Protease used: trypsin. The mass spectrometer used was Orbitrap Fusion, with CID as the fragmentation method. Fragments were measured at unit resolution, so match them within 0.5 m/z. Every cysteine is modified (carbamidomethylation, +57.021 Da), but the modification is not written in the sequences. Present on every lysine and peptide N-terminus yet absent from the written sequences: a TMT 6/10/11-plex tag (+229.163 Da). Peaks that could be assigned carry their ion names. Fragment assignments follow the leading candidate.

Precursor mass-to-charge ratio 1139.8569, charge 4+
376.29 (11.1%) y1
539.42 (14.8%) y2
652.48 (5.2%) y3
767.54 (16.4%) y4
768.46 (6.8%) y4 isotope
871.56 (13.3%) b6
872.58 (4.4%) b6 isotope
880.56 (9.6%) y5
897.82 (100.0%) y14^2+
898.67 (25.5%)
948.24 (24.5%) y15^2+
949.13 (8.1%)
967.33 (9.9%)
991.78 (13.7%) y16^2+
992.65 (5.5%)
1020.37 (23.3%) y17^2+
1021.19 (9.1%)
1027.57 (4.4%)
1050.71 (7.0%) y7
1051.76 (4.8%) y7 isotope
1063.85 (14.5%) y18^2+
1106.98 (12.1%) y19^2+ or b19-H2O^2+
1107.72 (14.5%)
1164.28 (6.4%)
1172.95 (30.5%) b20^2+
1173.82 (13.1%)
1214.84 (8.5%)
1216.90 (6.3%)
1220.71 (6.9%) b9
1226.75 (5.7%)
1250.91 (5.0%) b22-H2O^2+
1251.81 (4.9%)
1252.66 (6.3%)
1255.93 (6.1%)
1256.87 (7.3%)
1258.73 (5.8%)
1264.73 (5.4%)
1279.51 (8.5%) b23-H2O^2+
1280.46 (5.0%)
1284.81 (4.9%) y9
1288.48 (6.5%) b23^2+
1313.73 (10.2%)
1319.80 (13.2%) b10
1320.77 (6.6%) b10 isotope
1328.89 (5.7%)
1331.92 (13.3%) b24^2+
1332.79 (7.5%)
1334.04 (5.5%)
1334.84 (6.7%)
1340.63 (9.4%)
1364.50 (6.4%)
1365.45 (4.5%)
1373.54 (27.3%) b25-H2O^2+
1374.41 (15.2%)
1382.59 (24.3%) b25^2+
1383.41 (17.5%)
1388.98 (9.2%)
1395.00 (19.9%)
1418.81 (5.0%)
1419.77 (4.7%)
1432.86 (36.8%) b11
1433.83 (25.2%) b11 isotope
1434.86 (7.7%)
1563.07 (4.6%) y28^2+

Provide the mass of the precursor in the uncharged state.
The calculation (m/z − 1.00728) × 4 returns 4555.398 Da.

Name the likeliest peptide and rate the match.
VLNESVSFDVLPAFNALGQLSSGSTPSPEVYAGLIDLYK
Match confidence: high
Other possibilities: nothing close

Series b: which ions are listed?
b6, b9, b10, b11, b20, b23, b24 and b25.

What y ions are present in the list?
y1, y2, y3, y4, y5, y7, y9, y14, y15, y16, y17, y18 and y28.

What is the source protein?
2'-5'-oligoadenylate synthase 2 (OAS2, P29728), residues 473 to 511.

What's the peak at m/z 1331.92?
m/z 1331.92 = b24^2+; the first 24 residues (VLNESVSFDVLPAFNALGQLSSGS), charge 2+.